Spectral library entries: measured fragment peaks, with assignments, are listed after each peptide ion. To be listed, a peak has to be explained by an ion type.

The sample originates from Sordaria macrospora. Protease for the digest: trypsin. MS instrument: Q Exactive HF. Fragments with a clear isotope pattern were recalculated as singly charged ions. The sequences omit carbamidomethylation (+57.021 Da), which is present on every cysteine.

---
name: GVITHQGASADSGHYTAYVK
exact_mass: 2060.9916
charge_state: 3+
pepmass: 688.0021
mz: [147.11, 157.10, 246.18, 270.18, 367.17, 371.23, 409.25, 417.21, 480.29, 490.28, 508.29, 581.33, 635.98, 636.35, 744.39, 764.40, 938.48, 1025.50, 1037.50, 1140.53, 1163.53, 1181.55, 1298.60, 1318.61, 1426.66, 1453.68, 1481.69, 1537.70, 1554.72, 1564.72, 1582.72, 1635.75, 1653.76, 1691.78, 1792.83, 1816.84]
relInt: [50, 12, 32, 21, 11, 13, 14, 12, 25, 14, 13, 25, 10, 26, 54, 11, 25, 73, 20, 27, 12, 15, 27, 41, 60, 12, 34, 80, 18, 40, 39, 58, 68, 100, 77, 40]
ann: ["y1", "b2", "y2", "b3", "int(THQ)", "b4", "y3", "b9-H2O^2", "a5", "b5-H2O", "b5", "y5", "y18^3", "b6", "y6", "b8", "y8", "y9", "b11", "y10", "b13-H2O", "b13", "y12", "b14", "y14", "a15", "b15", "y15-NH3", "y15", "b16-H2O", "b16", "b17-H2O", "b17", "y16", "y17", "b18"]
Estimated probability: 0.99

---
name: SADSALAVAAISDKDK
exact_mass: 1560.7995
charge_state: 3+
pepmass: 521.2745
mz: [129.10, 130.09, 131.08, 141.07, 143.12, 147.11, 157.13, 159.08, 171.11, 173.13, 185.06, 185.13, 187.07, 201.12, 203.07, 242.15, 244.13, 256.09, 256.17, 262.14, 272.16, 274.10, 288.14, 343.20, 345.14, 387.19, 390.24, 505.27, 565.83, 592.29, 598.28, 705.38, 776.42, 830.43, 847.45, 946.52, 1017.56, 1403.74]
relInt: [34, 8, 100, 7, 12, 17, 13, 55, 10, 7, 11, 15, 7, 6, 7, 8, 6, 42, 9, 7, 14, 40, 6, 10, 8, 15, 17, 9, 6, 36, 5, 24, 37, 5, 60, 33, 38, 10]
ann: ["y1-H2O", "y1-NH3", "a2", "b2-H2O", "int(AV-CO)", "y1", "int(AL-CO)", "b2", "int(AV)", "int(IS-CO)", "int(DS-H2O)", "int(AL)", "int(AD)", "int(IS)", "int(DS)", "int(AVA)", "y2-H2O", "b3-H2O", "int(ALA)", "y2", "int(SAL)", "b3", "y5-NH3^2", "int(SALA)", "int(ADSA)", "int(DSAL)", "y3", "y4", "y11^2", "y5", "b7-H2O", "y6", "y7", "y8-NH3", "y8", "y9", "y10", "y14"]
Estimated probability: 0.85
Competing matches: SADASLAVAAISDKDK, 0.10

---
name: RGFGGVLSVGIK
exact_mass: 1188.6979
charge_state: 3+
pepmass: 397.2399
mz: [84.08, 86.10, 120.08, 129.10, 130.09, 143.12, 147.11, 159.11, 171.11, 173.13, 177.10, 187.11, 197.11, 201.12, 205.10, 242.19, 244.13, 260.20, 317.22, 357.21, 416.29, 418.22, 447.25, 458.21, 475.24, 503.32, 513.30, 546.32, 574.31, 598.39, 616.40, 659.40, 687.39]
relInt: [8, 81, 27, 18, 11, 9, 25, 9, 2, 5, 11, 8, 1, 6, 2, 2, 15, 7, 28, 9, 19, 11, 23, 3, 100, 57, 2, 66, 58, 3, 37, 4, 3]
ann: ["imm K-NH3", "imm L/I", "imm F", "y1-H2O", "y1-NH3", "int(GI-CO)", "y1", "y3^2", "int(GI)", "int(LS-CO)", "int(GF-CO)", "int(SV)", "b2-NH3", "int(LS)", "int(GF)", "y2-H2O", "int(SVG)", "y2", "y3", "int(GVLS)", "y4", "b4", "a5", "b5-NH3", "b5", "y5", "b11-H2O^2", "a6", "b6", "y6-H2O", "y6", "a7", "b7"]
Estimated probability: 0.99

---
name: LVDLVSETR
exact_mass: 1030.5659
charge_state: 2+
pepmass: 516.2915
mz: [72.08, 74.06, 84.05, 86.10, 102.06, 112.09, 158.09, 175.12, 185.17, 189.09, 201.12, 203.10, 213.16, 215.10, 217.08, 229.12, 231.10, 259.14, 276.17, 328.19, 405.21, 413.27, 441.27, 475.21, 492.24, 591.32, 704.39, 819.42, 918.49]
relInt: [22, 4, 6, 100, 5, 1, 3, 18, 93, 1, 12, 2, 25, 3, 3, 8, 5, 3, 21, 40, 3, 4, 3, 2, 33, 29, 25, 87, 7]
ann: ["imm V", "imm T", "imm E-H2O", "imm L/I", "imm E", "imm R-NH3", "y1-NH3", "y1", "a2", "int(SE-CO)", "int(DL-CO)", "int(ET-CO)", "b2", "int(VD)", "int(SE)", "int(DL)", "int(ET)", "y2-NH3", "y2", "b3", "y3", "a4", "b4", "y4-NH3", "y4", "y5", "y6", "y7", "y8"]
Estimated probability: 0.99

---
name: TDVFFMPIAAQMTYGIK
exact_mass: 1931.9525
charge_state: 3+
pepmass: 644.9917
mz: [136.08, 143.08, 147.11, 183.15, 189.09, 200.10, 211.14, 217.08, 219.15, 247.14, 267.15, 282.18, 295.14, 316.15, 317.22, 322.14, 342.18, 353.22, 362.17, 394.21, 426.18, 435.23, 453.18, 463.22, 480.28, 509.24, 581.33, 592.28, 610.29, 695.35, 712.37, 723.32, 741.33, 822.42, 823.41, 838.38, 840.43, 894.43, 911.47, 965.47, 982.50, 1095.59, 1192.64]
relInt: [9, 7, 19, 53, 18, 11, 23, 43, 10, 20, 26, 27, 25, 33, 27, 10, 7, 6, 10, 20, 3, 8, 7, 20, 38, 7, 42, 12, 36, 5, 69, 20, 41, 23, 30, 8, 39, 4, 67, 10, 100, 14, 55]
ann: ["imm Y", "int(AA)", "y1", "int(PI-CO)", "a2", "int(AQ)", "int(PI)", "b2", "int(VF-CO)", "int(VF)", "int(FF-CO)", "int(PIA)", "int(FF)", "b3", "y3", "int(TYG)", "int(MPI)", "int(PIAA)", "int(DVF)", "int(VFF)", "int(FFM)", "a4", "int(MTYG)", "b4", "y4", "int(DVFF)", "y5", "b5-H2O", "b5", "y6-NH3", "y6", "b6-H2O", "b6", "y7-H2O", "y7-NH3", "b7", "y7", "y8-NH3", "y8", "y9-NH3", "y9", "y10", "y11"]
Estimated probability: 0.99